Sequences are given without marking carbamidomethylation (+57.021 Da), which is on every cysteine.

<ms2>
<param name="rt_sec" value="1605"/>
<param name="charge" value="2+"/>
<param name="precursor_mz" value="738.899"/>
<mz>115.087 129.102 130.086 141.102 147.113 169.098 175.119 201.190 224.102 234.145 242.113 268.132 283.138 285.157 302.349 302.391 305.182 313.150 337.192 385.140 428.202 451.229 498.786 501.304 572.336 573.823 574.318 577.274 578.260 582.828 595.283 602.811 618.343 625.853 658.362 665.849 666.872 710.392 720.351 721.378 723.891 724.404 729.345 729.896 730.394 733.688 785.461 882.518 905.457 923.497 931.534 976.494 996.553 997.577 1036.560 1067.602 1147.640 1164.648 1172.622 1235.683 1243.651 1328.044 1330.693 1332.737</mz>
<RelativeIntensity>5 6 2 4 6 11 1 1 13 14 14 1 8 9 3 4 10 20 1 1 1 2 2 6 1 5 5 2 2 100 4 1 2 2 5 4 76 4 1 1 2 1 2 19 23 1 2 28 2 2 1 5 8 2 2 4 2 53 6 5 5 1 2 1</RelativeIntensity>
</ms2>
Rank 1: GSPAPANPGRAPVASK (99%)
Molecular formula: C63H105N21O20
Matched intensity: 93%
Cleavages seen: 13 of 15
Taxon: Homo sapiens
Precursor neutral mass: 1475.783 Da
Order taken from the database: G9-R10, P12-V13
Matched peaks: 129.102 y(1)-H2O, 130.086 y(1)-NH3, 141.102 int(PA-CO), 147.113 y(1), 169.098 int(PA), 224.102 b(3)-H2O, 234.145 y(2), 242.113 b(3), 283.138 int(PAN), 285.157 a(4), 305.182 y(3), 313.150 b(4), 451.229 int(PAPAN), 498.786 y(10)++, 501.304 y(5), 572.336 y(6), 573.823 y(12)-H2O++, 574.318 y(12)-NH3++, 577.274 b(7)-H2O, 578.260 b(7)-NH3, 582.828 y(12)++, 595.283 b(7), 618.343 y(13)++, 658.362 y(14)-NH3++, 665.849 b(15)++, 666.872 y(14)++, 710.392 y(15)++, 729.896 parent-H2O++, 730.394 parent-NH3++, 785.461 y(8), 882.518 y(9), 905.457 b(10), 976.494 b(11), 996.553 y(10), 1067.602 y(11), 1164.648 y(12), 1172.622 b(13), 1235.683 y(13), 1243.651 b(14), 1330.693 b(15), 1332.737 y(14)

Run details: The origin of the sample is Homo sapiens. Sample details: material: cultured breast cancer cells. The peptides result from digestion with trypsin. Fragmentation = HCD.